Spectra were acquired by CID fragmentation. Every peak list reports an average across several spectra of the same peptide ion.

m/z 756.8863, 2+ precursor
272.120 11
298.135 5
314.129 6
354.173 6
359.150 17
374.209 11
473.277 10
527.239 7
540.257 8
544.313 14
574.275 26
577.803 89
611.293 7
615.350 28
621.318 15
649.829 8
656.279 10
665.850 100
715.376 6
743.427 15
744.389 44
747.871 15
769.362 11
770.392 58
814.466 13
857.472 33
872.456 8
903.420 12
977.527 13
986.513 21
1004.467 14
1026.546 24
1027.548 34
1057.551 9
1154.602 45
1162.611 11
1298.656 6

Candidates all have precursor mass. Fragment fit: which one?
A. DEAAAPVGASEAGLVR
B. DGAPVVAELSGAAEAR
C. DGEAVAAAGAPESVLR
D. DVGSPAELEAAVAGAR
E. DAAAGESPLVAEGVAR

Option: D; peptide: DVGSPAELEAAVAGAR.

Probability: 99%
Labelled peaks: y4 at 374.209; y5 at 473.277; y6 at 544.313; y7 at 615.350; y8 at 744.389; y9 at 857.472; y10 at 986.513; y11 at 1057.551; y12 at 1154.602; y12(2+) at 577.803; y13(2+) at 621.318; y14 at 1298.656; y14(2+) at 649.829; b3 at 272.120; b4 at 359.150; b6 at 527.239; b7 at 656.279; b8 at 769.362; parent-18(2+) at 747.871; PAE internal at 298.135; PAELE internal at 540.257; PAELEA internal at 611.293